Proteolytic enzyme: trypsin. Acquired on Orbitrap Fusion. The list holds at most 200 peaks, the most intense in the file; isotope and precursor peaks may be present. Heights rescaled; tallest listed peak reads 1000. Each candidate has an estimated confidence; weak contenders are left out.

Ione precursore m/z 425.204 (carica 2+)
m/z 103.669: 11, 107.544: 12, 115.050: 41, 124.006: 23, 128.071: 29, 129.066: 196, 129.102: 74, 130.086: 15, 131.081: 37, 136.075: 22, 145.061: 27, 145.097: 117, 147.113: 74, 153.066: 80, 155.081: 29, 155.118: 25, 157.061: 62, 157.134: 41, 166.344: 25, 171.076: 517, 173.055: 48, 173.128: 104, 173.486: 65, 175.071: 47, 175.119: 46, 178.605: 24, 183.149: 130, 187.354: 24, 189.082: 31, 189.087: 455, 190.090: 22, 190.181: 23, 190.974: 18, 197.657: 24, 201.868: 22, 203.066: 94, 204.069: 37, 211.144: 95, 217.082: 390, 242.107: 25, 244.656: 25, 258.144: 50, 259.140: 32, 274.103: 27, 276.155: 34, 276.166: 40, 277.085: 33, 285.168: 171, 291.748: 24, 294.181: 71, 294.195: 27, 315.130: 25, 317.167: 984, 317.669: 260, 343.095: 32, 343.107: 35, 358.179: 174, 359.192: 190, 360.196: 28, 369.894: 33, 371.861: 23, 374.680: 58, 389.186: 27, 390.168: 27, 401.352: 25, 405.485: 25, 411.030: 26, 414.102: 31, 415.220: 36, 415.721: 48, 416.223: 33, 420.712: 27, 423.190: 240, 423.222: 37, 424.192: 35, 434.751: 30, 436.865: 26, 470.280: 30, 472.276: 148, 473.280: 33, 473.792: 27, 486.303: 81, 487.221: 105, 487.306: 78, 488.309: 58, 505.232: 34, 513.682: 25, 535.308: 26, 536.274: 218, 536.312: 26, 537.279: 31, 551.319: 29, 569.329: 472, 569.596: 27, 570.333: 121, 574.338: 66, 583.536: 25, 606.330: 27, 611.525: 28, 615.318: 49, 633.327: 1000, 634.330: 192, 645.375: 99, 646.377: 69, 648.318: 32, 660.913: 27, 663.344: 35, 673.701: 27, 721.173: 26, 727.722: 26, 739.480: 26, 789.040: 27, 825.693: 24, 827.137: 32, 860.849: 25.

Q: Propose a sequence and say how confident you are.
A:
#1 TDPLM[Oxidation]EK (99%)

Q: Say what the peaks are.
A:
y1-H2O: 129.102
y1-NH3: 130.086
y1: 147.113
PL-CO internal: 183.149
a2: 189.087
a2 iso1: 190.090
PL internal: 211.144
b2: 217.082
y2-H2O: 258.144
y2: 276.155
M[Oxidation]E internal: 277.085
y5-CH4SO++: 285.168
y5++: 317.167
y5++ iso1: 317.669
PLM[Oxidation] internal: 358.179
y3-CH4SO: 359.192
y3-CH4SO iso1: 360.196
y6++: 374.680
LM[Oxidation]E internal: 390.168
y3: 423.190
y3 iso1: 424.192
y4-CH4SO: 472.276
y4-CH4SO iso1: 473.280
PLM[Oxidation]E internal: 487.221
y4: 536.274
y4 iso1: 537.279
y5-CH4SO: 569.329
y5-CH4SO iso1: 570.333
y5-H2O: 615.318
y5: 633.327
y5 iso1: 634.330